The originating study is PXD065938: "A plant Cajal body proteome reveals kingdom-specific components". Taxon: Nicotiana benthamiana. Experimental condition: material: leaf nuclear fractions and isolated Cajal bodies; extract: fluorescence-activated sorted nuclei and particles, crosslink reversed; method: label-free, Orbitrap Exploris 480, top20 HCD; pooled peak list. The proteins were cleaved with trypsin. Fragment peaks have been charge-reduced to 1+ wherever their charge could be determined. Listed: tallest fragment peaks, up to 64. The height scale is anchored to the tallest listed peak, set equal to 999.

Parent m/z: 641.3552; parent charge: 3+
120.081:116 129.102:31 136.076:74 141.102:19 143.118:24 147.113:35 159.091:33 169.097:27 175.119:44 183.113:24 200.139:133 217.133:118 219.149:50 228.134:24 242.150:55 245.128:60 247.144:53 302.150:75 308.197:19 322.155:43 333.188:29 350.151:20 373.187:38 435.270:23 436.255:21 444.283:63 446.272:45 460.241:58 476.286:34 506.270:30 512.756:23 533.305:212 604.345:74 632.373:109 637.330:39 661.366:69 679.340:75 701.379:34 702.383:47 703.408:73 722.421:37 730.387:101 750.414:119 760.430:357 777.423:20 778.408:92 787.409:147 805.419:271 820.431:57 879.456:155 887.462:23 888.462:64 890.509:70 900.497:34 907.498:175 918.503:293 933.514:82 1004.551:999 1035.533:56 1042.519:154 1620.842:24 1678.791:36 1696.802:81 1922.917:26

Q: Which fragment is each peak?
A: [(175.119, "y(1)"), (333.188, "y(3)"), (446.272, "y(4)"), (632.373, "y(6)"), (703.408, "y(7)"), (760.430, "y(8)"), (907.498, "y(9)"), (1004.551, "y(10)"), (169.097, "b(2)"), (476.286, "b(5)"), (533.305, "b(6)"), (604.345, "b(7)"), (661.366, "b(8)"), (805.419, "b(10)"), (918.503, "b(11)"), (730.387, "b(9)-H2O"), (787.409, "b(10)-H2O"), (900.497, "b(11)-H2O"), (141.102, "a(2)"), (777.423, "a(10)"), (890.509, "a(11)"), (217.133, "int. PF-CO"), (228.134, "int. GAV"), (242.150, "int. LGA"), (245.128, "int. PF"), (302.150, "int. PFG"), (308.197, "int. PPL"), (373.187, "int. PFGA"), (436.255, "int. PPLGA"), (120.081, "immonium F")]

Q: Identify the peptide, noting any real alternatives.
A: PAPPLGAGSGLPFGAVSLASR
Posterior probability: 0.99